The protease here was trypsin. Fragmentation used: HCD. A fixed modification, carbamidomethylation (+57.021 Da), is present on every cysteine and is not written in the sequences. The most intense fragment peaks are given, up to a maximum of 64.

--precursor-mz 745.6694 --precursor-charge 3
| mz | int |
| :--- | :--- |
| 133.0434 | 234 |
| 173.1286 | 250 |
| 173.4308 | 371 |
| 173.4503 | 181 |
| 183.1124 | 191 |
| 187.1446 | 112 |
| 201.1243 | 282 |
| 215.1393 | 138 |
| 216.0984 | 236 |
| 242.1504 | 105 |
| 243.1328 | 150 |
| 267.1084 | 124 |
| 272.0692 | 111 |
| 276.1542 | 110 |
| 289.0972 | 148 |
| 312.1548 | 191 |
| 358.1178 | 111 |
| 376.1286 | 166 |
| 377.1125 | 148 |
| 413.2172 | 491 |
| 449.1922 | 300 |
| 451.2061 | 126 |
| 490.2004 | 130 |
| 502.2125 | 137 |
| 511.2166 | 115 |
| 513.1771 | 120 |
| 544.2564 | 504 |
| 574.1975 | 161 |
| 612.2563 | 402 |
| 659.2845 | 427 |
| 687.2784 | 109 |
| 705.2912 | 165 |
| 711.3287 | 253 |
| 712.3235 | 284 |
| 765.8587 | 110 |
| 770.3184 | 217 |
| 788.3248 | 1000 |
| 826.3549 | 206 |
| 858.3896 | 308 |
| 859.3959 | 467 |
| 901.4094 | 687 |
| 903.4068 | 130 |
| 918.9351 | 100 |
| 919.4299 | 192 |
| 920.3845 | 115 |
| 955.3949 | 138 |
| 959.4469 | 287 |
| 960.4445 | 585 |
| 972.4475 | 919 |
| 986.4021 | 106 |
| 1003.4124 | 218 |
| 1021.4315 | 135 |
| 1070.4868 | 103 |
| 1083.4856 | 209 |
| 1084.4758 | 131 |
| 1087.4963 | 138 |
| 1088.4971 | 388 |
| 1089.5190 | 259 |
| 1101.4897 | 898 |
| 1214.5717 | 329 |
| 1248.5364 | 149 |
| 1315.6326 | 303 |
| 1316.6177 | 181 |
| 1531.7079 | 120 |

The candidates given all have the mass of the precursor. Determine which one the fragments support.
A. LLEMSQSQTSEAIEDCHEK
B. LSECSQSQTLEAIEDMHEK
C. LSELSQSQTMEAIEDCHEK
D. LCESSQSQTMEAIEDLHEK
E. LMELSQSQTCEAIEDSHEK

B, i.e. LSECSQSQTLEAIEDMHEK. b and y ions matched: 2 for A, 17 for B, 3 for C, 9 for D and 2 for E.

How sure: almost certain, 99%
Matched peaks: 276.1542 y2, 413.2172 y3, 544.2564 y4, 659.2845 y5, 788.3248 y6, 901.4094 y7, 451.2061 y7++, 972.4475 y8, 1101.4897 y9, 1214.5717 y10, 1315.6326 y11, 765.8587 y13++, 201.1243 b2, 490.2004 b4, 705.2912 b6, 920.3845 b8, 1021.4315 b9, 770.3184 y6-H2O, 1083.4856 y9-H2O, 1084.4758 y9-NH3, 183.1124 b2-H2O, 312.1548 b3-H2O, 687.2784 b6-H2O, 1003.4124 b9-H2O, 173.1286 a2, 187.1446 internal TL-CO, 215.1393 internal TL, 216.0984 internal SQ, 243.1328 internal LE, 267.1084 internal HE, 358.1178 internal CSQ-H2O, 376.1286 internal CSQ, 377.1125 internal SEC, 513.1771 internal EDMH, 133.0434 Imm-C(cam)